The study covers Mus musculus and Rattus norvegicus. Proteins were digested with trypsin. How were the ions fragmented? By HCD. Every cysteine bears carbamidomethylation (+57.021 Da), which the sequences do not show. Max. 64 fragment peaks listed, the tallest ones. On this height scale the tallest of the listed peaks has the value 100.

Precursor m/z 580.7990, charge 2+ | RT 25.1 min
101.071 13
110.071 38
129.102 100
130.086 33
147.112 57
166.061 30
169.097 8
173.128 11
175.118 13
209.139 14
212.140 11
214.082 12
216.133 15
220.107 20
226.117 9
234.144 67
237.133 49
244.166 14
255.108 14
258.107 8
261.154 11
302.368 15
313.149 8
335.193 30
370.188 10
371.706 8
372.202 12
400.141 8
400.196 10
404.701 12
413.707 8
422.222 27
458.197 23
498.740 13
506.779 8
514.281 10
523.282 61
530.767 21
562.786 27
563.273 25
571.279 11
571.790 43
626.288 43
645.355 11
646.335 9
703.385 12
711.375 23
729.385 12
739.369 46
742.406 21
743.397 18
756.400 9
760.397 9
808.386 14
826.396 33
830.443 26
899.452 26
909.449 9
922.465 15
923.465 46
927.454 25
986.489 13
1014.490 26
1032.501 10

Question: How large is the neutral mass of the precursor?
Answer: The neutral mass is 1159.583 Da, from (m/z − 1.00728) × 2.

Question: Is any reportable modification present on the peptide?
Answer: Nope.

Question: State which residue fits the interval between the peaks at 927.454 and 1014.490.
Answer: The residue mass of serine (S) is 87.032, which matches the gap of 87.036.

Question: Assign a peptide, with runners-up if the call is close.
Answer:
- DRGEPALSTSK, near certain

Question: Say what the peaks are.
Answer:
129.102: y1-18
130.086: y1-17
147.112: y1
169.097: int PA
216.133: y2-18
234.144: y2
255.108: b2-17
335.193: y3
370.188: b7^2
404.701: b8-18^2
413.707: b8^2
422.222: y4
458.197: b4
498.740: b10-18^2
514.281: y10-18^2
523.282: y10^2
571.790: precursor-18^2
626.288: b6
703.385: y7
711.375: a7
739.369: b7
808.386: b8-18
826.396: b8
899.452: a9
909.449: b9-18
927.454: b9
986.489: a10
1014.490: b10

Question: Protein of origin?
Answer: MKIAA1400 protein (Pcdh10, Q80TE2, Mus musculus), residues 495 to 505; it is shared, with other genes numbering 2.

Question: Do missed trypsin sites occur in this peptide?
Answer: Cleavage did not occur after R2; the total is 1.